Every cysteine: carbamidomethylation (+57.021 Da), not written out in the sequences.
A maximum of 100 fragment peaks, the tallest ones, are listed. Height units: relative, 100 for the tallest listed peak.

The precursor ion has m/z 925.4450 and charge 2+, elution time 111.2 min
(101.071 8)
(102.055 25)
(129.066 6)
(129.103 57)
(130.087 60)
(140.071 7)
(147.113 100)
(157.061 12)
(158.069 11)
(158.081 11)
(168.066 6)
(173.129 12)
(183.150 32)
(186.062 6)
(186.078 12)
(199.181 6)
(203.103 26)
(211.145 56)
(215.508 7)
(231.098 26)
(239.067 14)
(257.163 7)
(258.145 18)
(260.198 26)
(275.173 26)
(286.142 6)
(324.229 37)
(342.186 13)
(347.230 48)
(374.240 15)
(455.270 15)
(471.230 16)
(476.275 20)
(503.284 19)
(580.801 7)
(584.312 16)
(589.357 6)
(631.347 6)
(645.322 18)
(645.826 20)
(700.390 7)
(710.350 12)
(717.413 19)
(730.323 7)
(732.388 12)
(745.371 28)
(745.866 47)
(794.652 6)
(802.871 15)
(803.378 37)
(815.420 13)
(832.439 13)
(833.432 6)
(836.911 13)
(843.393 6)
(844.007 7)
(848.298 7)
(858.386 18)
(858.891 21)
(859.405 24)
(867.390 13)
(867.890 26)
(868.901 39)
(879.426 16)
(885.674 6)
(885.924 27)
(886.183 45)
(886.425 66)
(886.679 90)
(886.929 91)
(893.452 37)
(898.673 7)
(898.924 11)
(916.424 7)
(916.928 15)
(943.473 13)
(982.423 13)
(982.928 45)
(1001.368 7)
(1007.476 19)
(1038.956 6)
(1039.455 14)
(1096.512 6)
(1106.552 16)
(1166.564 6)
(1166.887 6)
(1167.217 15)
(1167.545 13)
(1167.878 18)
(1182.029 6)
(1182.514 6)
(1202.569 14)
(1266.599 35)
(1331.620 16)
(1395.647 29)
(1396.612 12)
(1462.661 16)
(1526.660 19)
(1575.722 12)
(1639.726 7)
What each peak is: 147.113 (y1 +K), 275.173 (y2 +Q), 374.240 (y3 +V), 503.284 (y4 +E), 631.347 (y5 +Q), 732.388 (y6 +T), 879.426 (y7 +M[Oxidation]), 1007.476 (y8 +Q), 1106.552 (y9 +V), 1266.599 (y10 +C), 1526.660 (y12 +ME), 868.901 (y14^2 +PL), 211.145 (b2 +LP), 324.229 (b3 +L), 455.270 (b4 +M), 584.312 (b5 +E), 1575.722 (b13), 129.103 (y1-18), 130.087 (y1-17), 257.163 (y2-18), 258.145 (y2-17), 1331.620 (y11-64), 1462.661 (y12-64), 836.911 (y14-64^2), 183.150 (a2), 893.452 (parent-64^2), 916.928 (parent-17^2), 342.186 (internal PLM), 471.230 (internal PLME), 730.323 (internal PLMECV), 101.071 (Imm-Q), 102.055 (Imm-E)
Peptide call: LPLMECVQM[Oxidation]TQEVQK
Conf.: almost certain
Alternative assignments: none close
PTMs: oxidation on M9; Theoretical neutral mass: 1848.8784 Da; Precursor mass error: -1.6 ppm; Intensity explained: 39%; Bond coverage: 14 of 14; Order not fixed by the main ion series: none

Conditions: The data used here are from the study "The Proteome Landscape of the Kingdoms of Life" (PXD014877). Recorded for this sample: organism: Gallus gallus; fraction: high-pH fraction 7. Protease used: trypsin. Mass spectrometer Q Exactive, fragmentation HCD.